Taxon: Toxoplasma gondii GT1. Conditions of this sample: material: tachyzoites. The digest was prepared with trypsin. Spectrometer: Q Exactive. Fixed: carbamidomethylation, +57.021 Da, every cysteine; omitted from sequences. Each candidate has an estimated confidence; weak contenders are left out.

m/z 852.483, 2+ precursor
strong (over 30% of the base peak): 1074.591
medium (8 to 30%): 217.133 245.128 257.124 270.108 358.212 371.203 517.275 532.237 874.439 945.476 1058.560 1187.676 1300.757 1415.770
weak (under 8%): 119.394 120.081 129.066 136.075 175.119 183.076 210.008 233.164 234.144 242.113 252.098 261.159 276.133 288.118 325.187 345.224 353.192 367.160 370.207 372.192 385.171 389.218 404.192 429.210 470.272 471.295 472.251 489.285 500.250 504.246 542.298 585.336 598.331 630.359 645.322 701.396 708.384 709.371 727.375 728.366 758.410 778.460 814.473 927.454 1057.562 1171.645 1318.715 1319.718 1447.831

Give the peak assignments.
y1 +R at 175.119 | y3 +GI at 345.224 | y6 +NLE at 701.396 | y7 +I at 814.473 | y9 +PY at 1074.591 | y10 +L at 1187.676 | y11 +L at 1300.757 | y12 +F at 1447.831 | b2 +GA at 129.066 | b3 +Q at 257.124 | b4 +F at 404.192 | b5 +L at 517.275 | b6 +L at 630.359 | y9-NH3 at 1057.562 | y10-H2O(2+) at 585.336 | b5-NH3 at 500.250 | int(FL-CO) at 233.164 | int(FL) at 261.159 | int(QF) at 276.133 | int(QFL) at 389.218 | int(FLLP) at 471.295 | imm F at 120.081 | imm Y at 136.075

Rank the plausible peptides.
1) GAQFLLPYINLEGIR - 0.99